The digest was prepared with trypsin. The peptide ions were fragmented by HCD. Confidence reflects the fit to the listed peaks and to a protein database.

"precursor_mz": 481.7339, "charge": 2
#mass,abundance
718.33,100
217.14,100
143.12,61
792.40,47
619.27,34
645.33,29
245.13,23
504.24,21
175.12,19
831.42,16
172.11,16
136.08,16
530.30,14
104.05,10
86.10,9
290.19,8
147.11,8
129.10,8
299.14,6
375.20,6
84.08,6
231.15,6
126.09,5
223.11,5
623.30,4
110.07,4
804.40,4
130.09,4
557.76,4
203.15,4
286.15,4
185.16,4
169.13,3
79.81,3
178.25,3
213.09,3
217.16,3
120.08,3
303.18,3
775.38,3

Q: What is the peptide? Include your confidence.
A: MIVDEAER
Estimated confidence: 99%
Not ruled out: none in contention

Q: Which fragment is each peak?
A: 86.10 (imm L/I) | 104.05 (imm M) | 175.12 (y1) | 217.14 (a2) | 245.13 (b2) | 286.15 (y2-H2O) | 375.20 (y3) | 504.24 (y4) | 619.27 (y5) | 718.33 (y6) | 831.42 (y7)

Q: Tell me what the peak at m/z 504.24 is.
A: mz=504.24; ion=y4; description=the last 4 residues (EAER), charge 1+